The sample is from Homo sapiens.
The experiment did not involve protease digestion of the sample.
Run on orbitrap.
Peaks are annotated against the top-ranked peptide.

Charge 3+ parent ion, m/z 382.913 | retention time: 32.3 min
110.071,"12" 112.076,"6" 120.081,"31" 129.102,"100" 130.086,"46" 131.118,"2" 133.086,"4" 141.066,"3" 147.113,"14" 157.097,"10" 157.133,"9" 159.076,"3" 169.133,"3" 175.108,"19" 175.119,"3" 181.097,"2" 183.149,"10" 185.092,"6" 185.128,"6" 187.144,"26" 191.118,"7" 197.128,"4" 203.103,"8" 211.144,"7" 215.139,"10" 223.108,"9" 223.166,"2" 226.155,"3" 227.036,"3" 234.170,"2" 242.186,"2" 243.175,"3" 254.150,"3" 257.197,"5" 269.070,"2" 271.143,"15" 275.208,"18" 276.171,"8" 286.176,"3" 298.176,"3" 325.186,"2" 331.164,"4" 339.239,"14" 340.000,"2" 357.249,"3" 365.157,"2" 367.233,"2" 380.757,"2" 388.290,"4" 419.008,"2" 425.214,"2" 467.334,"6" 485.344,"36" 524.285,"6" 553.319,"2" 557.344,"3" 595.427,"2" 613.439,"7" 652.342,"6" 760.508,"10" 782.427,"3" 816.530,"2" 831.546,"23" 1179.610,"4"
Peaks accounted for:
- 147.113: y(1) +K
- 275.208: y(2) +K
- 388.290: y(3) +I
- 485.344: y(4) +P
- 243.175: y(4)^2
- 613.439: y(5) +K
- 760.508: y(6) +F
- 380.757: y(6)^2
- 831.546: y(7) +A
- 203.103: b(2) +TT
- 129.102: y(1)-H2O
- 130.086: y(1)-NH3
- 257.197: y(2)-H2O
- 467.334: y(4)-H2O
- 185.092: b(2)-H2O
- 298.176: b(3)-H2O
- 175.108: a(2)
- 286.176: int TLA
- 339.239: int KPI
- 120.081: imm F
Putative peptide: TTLAFKPIKK (99%)
Bonds covered: 8 of 9
Protein: DNA topoisomerase 2-alpha (TOP2A, P11388)
Order taken from the database: none